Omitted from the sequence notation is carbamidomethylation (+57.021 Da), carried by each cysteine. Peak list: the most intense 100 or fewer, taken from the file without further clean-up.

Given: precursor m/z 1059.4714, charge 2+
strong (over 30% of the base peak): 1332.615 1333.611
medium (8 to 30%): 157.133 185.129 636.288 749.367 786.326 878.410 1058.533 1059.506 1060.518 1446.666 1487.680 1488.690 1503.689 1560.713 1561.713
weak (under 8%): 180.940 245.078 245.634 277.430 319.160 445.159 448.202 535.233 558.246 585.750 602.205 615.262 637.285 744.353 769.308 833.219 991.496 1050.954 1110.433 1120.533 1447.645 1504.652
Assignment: AIEDEGGNPDEIEITSEGN[+0.9840]K 0.99
Molecular formula: C86H136N22O40; Share of listed intensity explained: 77%; Bond coverage: 13 of 19; Organism: Homo sapiens; Order not fixed by the main ion series: A1-I2, E3-E5, P9-D10, G18-K20
Fragment ions: a2 (157.13), b2 (185.13), internal ED (245.08), y3 (319.16), y4 (448.20), y5 (535.23), b5 (558.25), b6 (615.26), y6 (636.29), y6 13C (637.29), y7 (749.37), b8-NH3 (769.31), b8 (786.33), y8 (878.41), y9 (991.50), precursor-NH3^2 (1050.95), b11-NH3 (1110.43), y10 (1120.53), y12 (1332.62), y12 13C (1333.61), y13 (1446.67), y14 (1503.69), y15 (1560.71), y15 13C (1561.71)

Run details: Material from Homo sapiens was analysed. Conditions of this sample: strain: U2OS; treatment: hydroxyurea; time: 2 h; extract: His10-SUMO-2 conjugate purification (denaturing). The digest was prepared with trypsin. Precursor fragmentation: HCD.